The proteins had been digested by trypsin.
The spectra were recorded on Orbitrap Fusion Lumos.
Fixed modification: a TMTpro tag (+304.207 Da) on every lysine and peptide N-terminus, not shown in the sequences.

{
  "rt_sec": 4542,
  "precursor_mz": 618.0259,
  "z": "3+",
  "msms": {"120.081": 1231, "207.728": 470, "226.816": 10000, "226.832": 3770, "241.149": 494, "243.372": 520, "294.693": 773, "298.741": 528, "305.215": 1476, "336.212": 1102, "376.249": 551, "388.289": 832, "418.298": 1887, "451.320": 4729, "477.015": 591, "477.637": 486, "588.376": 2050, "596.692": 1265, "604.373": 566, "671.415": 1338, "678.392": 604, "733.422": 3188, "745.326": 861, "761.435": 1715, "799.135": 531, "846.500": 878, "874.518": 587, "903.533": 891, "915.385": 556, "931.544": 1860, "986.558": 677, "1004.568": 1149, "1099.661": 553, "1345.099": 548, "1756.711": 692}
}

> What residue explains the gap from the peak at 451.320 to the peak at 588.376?
The observed gap, 137.056, agrees with the residue mass of histidine (H), 137.059.

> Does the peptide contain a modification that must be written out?
Yes: oxidation on M8.

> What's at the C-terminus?
The residue is lysine (K).

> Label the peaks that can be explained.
{"y1": 451.320, "y2": 588.376, "y2++": 294.693, "b1": 418.298, "b2": 604.373, "b3": 733.422, "b4": 846.500, "b5": 903.533, "b6": 1004.568, "y3-CH4SO": 671.415, "y5-H2O": 931.544, "b6-H2O": 986.558, "b7-H2O": 1099.661, "precursor-CH4SO+++": 596.692, "whole tag": 305.215}

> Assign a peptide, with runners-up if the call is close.
LWEIGTIM[Oxidation]HK - very strong

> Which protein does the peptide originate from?
Chemotaxis protein (B9G79_11460, A0A1Z3N9I8), residues 160 to 169.

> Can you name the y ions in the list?
y1 and y2.